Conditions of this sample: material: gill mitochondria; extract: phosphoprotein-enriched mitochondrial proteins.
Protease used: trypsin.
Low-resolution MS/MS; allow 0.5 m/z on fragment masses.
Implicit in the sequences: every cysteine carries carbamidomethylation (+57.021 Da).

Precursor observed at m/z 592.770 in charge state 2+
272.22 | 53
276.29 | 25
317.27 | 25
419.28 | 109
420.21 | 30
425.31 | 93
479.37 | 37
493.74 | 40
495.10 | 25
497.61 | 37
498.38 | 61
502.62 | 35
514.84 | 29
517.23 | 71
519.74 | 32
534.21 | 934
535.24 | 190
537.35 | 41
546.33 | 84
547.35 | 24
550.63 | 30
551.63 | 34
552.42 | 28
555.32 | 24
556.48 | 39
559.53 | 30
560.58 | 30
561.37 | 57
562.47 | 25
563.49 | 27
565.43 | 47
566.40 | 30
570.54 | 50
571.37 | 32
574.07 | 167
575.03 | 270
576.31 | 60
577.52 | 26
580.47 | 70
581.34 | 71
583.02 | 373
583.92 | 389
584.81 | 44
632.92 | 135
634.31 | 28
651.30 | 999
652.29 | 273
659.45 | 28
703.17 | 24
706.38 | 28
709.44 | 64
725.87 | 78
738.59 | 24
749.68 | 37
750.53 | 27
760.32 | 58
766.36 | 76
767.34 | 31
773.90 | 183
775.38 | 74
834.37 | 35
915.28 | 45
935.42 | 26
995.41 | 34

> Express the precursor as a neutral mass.
Subtract 1.00728 from the m/z and multiply the result by 2: 1183.525 Da.

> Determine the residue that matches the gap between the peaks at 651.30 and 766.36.
It works out to 115.06, which fits aspartate (D) (residue mass 115.03).

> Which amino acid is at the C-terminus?
It is arginine (R).

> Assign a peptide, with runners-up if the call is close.
1. RFDDPEYSR, probability 90%

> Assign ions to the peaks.
b3 = 419.28 | b3 isotope = 420.21 | y3 = 425.31 | b4-NH3 = 517.23 | b4 = 534.21 | b4 isotope = 535.24 | prec-H2O 2+ = 583.92 | y5-NH3 = 634.31 | y5 = 651.30 | y5 isotope = 652.29 | b6 = 760.32 | y6 = 766.36 | y6 isotope = 767.34

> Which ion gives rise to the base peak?
The ion y5 gives the peak at m/z 651.30; it corresponds to the last 5 residues (PEYSR), charge 1+.